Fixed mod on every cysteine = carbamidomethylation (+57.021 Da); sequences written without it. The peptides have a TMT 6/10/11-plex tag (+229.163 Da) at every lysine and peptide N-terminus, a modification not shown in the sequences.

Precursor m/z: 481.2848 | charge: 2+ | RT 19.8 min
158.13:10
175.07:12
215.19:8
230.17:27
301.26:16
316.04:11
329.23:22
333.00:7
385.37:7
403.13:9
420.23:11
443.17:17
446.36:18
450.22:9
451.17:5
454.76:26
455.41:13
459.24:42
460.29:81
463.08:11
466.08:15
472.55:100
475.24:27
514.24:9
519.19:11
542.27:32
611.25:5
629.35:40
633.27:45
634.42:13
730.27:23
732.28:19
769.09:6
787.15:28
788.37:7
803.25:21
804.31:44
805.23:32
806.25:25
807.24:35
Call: VNVSTGR 0.99
Precursor error: -0.5 ppm; Matched intensity: 44%; Cleavages seen: 6 of 6; Source protein: Bridge-like lipid transfer protein family member 1 (Bltp1, A2AAE1); Order not fixed by the main ion series: none
Explained peaks:
| m/z | ion |
|---|---|
| 175.07 | y1 |
| 333.00 | y3 |
| 420.23 | y4 |
| 519.19 | y5 |
| 633.27 | y6 |
| 329.23 | b1 |
| 443.17 | b2 |
| 542.27 | b3 |
| 629.35 | b4 |
| 730.27 | b5 |
| 158.13 | y1-NH3 |
| 316.04 | y3-NH3 |
| 403.13 | y4-NH3 |
| 611.25 | b4-H2O |
| 301.26 | a1 |
| 514.24 | a3 |
| 472.55 | prec-H2O^2 |
| 634.42 | y6 13C |

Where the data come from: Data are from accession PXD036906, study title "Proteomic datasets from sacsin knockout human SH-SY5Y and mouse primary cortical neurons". Source organism: Mus musculus. The digesting enzyme was trypsin. The fragmentation method was CID. The fragment scans are low resolution (about ±0.5 m/z).